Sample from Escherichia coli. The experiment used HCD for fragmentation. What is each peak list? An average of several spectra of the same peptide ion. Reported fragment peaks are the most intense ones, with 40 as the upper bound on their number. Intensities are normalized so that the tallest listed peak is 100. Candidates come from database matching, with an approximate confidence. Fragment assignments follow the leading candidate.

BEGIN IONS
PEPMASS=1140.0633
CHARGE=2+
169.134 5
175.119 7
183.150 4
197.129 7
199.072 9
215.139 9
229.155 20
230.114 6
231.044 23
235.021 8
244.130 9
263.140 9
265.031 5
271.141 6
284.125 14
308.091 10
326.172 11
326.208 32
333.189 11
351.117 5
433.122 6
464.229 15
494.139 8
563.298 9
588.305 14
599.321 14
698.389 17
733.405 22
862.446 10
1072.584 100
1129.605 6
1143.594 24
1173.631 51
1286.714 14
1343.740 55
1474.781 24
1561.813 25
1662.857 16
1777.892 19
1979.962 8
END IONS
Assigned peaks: y(10) 1072.584 | y(13) 1343.740 | y(11) 1173.631 | y(15) 1561.813 | y(14) 1474.781 | y(7) 733.405 | y(17) 1777.892 | y(16) 1662.857 | y(4) 464.229 | y(12) 1286.714 | y(3) 333.189 | y(8) 862.446 | y(5) 563.298 | internal-LT 215.139 | y(19) 1979.962 | internal-LT-H2O 197.129 | y(1) 175.119
Rank 1: NGKCVDTSMGLTPLEGLVMGTR
ID confidence: almost certain
Modified residues: none
Formula: C94H163N27O32S3
Intensity explained: 60%
Bonds covered: 15 of 21
Organism: Escherichia coli